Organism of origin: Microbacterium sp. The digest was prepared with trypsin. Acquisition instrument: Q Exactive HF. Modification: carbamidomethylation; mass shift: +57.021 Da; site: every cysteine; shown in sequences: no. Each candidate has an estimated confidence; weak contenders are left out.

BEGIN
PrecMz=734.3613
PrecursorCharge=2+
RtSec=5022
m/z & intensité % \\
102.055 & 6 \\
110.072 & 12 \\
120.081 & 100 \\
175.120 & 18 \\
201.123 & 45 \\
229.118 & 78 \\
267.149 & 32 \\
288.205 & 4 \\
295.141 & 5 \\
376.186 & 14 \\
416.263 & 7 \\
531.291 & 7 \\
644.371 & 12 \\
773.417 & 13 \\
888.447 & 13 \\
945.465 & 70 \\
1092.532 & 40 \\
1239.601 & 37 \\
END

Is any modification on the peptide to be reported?
No.

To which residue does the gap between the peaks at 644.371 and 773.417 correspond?
The gap equals 129.046 and corresponds to glutamate (E), which has a residue mass of 129.043.

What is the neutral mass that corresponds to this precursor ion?
First m/z − 1.00728, then × 2: 1466.708 Da.

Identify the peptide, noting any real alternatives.
- VEFFGDEIDQIR | 99%

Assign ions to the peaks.
m/z 175.120: y1
m/z 288.205: y2
m/z 416.263: y3
m/z 531.291: y4
m/z 644.371: y5
m/z 773.417: y6
m/z 888.447: y7
m/z 945.465: y8
m/z 1092.532: y9
m/z 1239.601: y10
m/z 229.118: b2
m/z 376.186: b3
m/z 201.123: a2
m/z 102.055: imm E
m/z 120.081: imm F

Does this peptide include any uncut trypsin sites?
Zero missed sites.

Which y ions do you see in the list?
y1, y2, y3, y4, y5, y6, y7, y8, y9 and y10.

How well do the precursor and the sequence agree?
By calculation the m/z is 734.3594, which means an error of +2.6 ppm.

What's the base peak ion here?
The peak at m/z 120.081 is imm F: the immonium ion of phenylalanine.